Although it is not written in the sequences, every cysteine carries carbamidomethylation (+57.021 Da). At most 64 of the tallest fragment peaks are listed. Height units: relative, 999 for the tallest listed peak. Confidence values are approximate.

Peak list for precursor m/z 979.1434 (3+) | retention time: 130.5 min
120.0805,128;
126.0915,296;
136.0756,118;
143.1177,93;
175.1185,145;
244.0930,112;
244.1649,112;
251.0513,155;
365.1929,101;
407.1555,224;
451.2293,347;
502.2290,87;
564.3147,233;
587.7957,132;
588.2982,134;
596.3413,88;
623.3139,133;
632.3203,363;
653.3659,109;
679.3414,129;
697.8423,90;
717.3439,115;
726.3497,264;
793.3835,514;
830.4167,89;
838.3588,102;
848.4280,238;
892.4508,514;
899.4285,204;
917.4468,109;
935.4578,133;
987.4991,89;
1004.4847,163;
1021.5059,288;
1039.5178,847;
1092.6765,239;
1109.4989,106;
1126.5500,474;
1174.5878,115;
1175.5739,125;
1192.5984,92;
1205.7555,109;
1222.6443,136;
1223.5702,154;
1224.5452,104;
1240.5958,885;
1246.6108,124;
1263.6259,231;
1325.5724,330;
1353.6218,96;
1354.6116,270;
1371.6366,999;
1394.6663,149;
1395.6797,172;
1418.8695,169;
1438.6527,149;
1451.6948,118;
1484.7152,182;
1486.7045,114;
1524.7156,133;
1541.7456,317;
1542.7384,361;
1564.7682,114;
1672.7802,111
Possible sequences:
- QVHPDTGISSK[Acetyl]AMGIMNSFVNDIFER (prob. 90%)
Elemental formula: C127H199N35O41S2
Calculated monoisotopic mass: 2934.4004 Da
Precursor error: +2.7 ppm
Matched intensity: 78%
Cleavages seen: 17 of 25
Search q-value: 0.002
Stretches of unproven order: Q1-H3, P4-I8, S10-K11, F24-E25
Peaks accounted for:
imm. F 120.0805
imm. K(ac)-NH3 126.0915
imm. K(ac) 143.1177
y1 175.1185
b3 365.1929
y3 451.2293
y4 564.3147
b11-H2O 2+ 587.7957
b11-H2O 2+ 13C 588.2982
b12-H2O 2+ 623.3139
b12 2+ 632.3203
y5 679.3414
b13 2+ 697.8423
b14 2+ 726.3497
y6 793.3835
b8-H2O 830.4167
b8 848.4280
y7 892.4508
b9-H2O 917.4468
b9 935.4578
b10-H2O 1004.4847
y8-H2O 1021.5059
y8 1039.5178
y9 1126.5500
b11-H2O 1174.5878
b11-NH3 1175.5739
b11 1192.5984
y10-NH3 1223.5702
y10 1240.5958
b12-NH3 1246.6108
b12 1263.6259
y11-H2O 1353.6218
y11-NH3 1354.6116
y11 1371.6366
b13 1394.6663
b13 13C 1395.6797
b14 1451.6948
y12 1484.7152
y13-NH3 1524.7156
y13 1541.7456
y13 13C 1542.7384
b15 1564.7682
y14 1672.7802

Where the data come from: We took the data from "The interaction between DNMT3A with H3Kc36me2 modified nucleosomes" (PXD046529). Source species: Homo sapiens. Recorded for this sample: material: recombinant DNMT3A1 (1-427) in complex with H3Kc36me2 nucleosomes; treatment: EDC/sulfo-NHS cross-linking; extract: gel bands above DNMT3A1 1-427, tryptic digest. enzyme=trypsin. Instrument = Orbitrap Fusion Lumos.